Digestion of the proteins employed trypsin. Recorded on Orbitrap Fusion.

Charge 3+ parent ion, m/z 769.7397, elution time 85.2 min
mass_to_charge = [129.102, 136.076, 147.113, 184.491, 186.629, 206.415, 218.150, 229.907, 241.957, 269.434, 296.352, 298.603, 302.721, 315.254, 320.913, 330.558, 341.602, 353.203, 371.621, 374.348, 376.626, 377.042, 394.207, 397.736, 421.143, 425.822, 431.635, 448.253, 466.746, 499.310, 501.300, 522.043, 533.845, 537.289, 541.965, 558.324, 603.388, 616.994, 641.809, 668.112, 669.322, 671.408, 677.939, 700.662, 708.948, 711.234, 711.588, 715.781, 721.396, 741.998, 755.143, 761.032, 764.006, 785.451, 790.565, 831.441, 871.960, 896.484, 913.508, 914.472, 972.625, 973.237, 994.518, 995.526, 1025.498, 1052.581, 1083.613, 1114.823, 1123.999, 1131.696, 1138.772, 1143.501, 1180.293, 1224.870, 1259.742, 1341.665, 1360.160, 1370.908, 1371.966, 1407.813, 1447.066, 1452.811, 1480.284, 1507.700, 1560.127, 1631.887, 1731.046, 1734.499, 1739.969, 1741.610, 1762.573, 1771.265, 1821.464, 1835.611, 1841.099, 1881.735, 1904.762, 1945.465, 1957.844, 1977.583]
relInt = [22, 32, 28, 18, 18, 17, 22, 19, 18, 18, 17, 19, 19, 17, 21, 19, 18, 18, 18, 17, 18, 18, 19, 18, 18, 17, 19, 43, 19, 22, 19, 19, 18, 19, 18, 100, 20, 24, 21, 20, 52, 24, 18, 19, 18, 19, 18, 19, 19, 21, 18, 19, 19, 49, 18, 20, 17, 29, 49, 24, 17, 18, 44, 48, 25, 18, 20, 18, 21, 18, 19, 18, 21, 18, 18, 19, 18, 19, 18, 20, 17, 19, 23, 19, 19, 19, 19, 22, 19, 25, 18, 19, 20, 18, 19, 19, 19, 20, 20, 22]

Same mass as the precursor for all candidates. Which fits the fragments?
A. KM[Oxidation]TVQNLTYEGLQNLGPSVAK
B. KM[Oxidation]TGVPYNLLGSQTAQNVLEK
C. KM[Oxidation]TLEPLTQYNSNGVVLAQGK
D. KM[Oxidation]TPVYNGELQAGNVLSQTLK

The answer is A.

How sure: 99%
Matched peaks: 129.102 [y1-H2O+] | 136.076 [Imm-Y] | 147.113 [y1+] | 218.150 [y2+] | 448.253 [y9-H2O++] | 466.746 [b8++] | 501.300 [y5+] | 558.324 [y6+] | 671.408 [y7+] | 785.451 [y8+] | 831.441 [b7+] | 896.484 [y9-NH3+] | 913.508 [y9+] | 914.472 [b8-H2O+] | 1083.613 [y11+]